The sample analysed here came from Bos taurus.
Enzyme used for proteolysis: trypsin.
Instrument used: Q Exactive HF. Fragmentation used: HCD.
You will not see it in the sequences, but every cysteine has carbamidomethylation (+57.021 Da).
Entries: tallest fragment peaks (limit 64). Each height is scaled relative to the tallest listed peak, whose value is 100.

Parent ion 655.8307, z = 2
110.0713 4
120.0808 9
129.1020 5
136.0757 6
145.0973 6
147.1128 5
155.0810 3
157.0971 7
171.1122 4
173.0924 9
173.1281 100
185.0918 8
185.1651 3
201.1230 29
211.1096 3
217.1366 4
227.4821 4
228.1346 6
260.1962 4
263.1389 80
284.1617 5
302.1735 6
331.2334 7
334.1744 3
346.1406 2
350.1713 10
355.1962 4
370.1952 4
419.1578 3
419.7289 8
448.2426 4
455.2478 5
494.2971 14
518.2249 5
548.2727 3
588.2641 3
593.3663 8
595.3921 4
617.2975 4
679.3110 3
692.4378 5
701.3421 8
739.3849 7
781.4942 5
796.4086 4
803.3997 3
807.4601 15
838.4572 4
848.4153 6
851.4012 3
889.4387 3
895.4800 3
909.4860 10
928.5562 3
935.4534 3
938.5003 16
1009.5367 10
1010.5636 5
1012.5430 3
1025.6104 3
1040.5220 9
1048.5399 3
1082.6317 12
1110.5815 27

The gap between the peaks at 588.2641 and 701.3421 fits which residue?
Gap 113.0780: leucine or isoleucine (L/I), residue mass 113.0841.

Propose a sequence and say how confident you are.
SEKENIFLSPF
Certainty: 0.98

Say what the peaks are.
263.1389: y2, 350.1713: y3, 120.0808: Imm-F, 701.3421: b6, 848.4153: b7, 588.2641: b5, 1048.5399: b9

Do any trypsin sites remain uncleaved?
1 in total, after K3.